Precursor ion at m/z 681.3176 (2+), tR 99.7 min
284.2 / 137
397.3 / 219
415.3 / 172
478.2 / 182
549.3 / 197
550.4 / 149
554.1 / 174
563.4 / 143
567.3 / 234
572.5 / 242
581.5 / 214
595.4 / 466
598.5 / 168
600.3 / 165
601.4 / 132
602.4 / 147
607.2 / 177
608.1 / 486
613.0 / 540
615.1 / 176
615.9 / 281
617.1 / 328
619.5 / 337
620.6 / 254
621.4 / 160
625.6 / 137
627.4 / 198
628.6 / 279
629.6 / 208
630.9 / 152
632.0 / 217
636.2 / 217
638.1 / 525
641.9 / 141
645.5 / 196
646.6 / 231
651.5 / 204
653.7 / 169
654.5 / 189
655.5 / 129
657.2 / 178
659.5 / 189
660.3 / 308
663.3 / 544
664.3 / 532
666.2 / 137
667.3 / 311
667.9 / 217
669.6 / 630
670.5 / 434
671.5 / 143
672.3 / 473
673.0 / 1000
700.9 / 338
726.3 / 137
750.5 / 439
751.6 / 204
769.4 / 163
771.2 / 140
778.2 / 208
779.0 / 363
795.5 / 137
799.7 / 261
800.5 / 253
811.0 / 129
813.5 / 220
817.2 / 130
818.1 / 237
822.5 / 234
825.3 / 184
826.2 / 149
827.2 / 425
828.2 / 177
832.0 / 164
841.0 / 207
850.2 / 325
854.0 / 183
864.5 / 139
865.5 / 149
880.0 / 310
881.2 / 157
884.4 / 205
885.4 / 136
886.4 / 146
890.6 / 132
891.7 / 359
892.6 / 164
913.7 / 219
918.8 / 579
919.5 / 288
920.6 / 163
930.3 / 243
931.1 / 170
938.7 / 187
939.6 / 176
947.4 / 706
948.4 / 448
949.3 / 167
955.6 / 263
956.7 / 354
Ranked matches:
* SLTLPDDAAADC(cam)L, moderate, 80%
Measured neutral mass: 1360.621 Da
Identified fragments: 284.2 = b3-H2O, 397.3 = b4-H2O, 415.3 = b4, 478.2 = y4, 549.3 = y5, 627.4 = b6, 672.3 = precursor-H2O(2+), 813.5 = b8, 850.2 = y8, 884.4 = b9, 885.4 = b9+i, 947.4 = y9, 948.4 = y9+i, 955.6 = b10

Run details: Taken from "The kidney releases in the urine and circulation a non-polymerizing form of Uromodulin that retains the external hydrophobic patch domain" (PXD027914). Sampled organism(s): Homo sapiens. Sample details: method: Orbitrap Fusion Lumos, chymotrypsin digest, CID. The proteins had been digested by chymotrypsin. Tandem mass spectra were obtained by CID. Fragment masses are of low resolution, good to about 0.5 m/z.